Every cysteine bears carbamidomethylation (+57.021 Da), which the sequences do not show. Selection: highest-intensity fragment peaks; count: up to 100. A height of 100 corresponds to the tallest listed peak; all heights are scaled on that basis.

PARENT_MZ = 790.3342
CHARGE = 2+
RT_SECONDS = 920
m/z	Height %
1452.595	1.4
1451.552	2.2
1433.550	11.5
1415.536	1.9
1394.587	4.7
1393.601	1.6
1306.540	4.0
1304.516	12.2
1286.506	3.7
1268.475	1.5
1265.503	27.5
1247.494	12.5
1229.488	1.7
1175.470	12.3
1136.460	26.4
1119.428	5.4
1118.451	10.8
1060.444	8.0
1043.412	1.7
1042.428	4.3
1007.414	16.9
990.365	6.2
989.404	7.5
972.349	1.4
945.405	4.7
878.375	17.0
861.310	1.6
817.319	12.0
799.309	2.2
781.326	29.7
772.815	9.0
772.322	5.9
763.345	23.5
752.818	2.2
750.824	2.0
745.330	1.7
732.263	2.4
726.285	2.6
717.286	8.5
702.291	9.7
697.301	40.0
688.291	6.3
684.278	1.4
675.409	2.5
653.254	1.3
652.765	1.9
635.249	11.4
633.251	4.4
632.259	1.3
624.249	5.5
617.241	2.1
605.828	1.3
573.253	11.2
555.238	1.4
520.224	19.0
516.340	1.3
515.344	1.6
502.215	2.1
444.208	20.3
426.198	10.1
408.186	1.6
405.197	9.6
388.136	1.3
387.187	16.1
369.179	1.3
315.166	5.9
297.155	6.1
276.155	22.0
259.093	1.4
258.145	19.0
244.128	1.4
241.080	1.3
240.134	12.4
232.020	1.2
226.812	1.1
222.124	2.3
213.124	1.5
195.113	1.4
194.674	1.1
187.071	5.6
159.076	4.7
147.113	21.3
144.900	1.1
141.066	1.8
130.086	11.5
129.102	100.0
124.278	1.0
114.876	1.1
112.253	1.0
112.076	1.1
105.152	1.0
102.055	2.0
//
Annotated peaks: 147.113 y1 | 276.155 y2 | 405.197 y3 | 520.224 y4 | 635.249 y5 | 763.345 y6 | 878.375 y7 | 1007.414 y8 | 1136.460 y9 | 1265.503 y10 | 633.251 y10^2+ | 1393.601 y11 | 697.301 y11^2+ | 187.071 b2 | 315.166 b3 | 444.208 b4 | 573.253 b5 | 702.291 b6 | 817.319 b7 | 945.405 b8 | 1060.444 b9 | 1175.470 b10 | 1304.516 b11 | 652.765 b11^2+ | 1433.550 b12 | 717.286 b12^2+ | 129.102 y1-H2O | 130.086 y1-NH3 | 258.145 y2-H2O | 387.187 y3-H2O | 502.215 y4-H2O | 617.241 y5-H2O | 745.330 y6-H2O | 989.404 y8-H2O | 1118.451 y9-H2O | 1119.428 y9-NH3 | 1247.494 y10-H2O | 624.249 y10-H2O^2+ | 688.291 y11-H2O^2+ | 752.818 y12-H2O^2+ | 297.155 b3-H2O | 426.198 b4-H2O | 555.238 b5-H2O | 684.278 b6-H2O | 799.309 b7-H2O | 1042.428 b9-H2O | 1043.412 b9-NH3 | 1286.506 b11-H2O | 1415.536 b12-H2O | 159.076 a2 | 781.326 prec-H2O^2+ | 241.080 int EE-H2O | 244.128 int DK | 259.093 int EE | 388.136 int EEE | 102.055 immonium E
Peptide: GEKEEEDKDDEEK [0.70]; or GEKEEEN(+0.98)KDDEEK [0.20]
Observed mass: 1578.654 Da

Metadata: The sample material stems from Homo sapiens. The sample: material: cell line; strain: KURAMOCHI. Proteins were cut into peptides with trypsin. Ion dissociation was performed by HCD.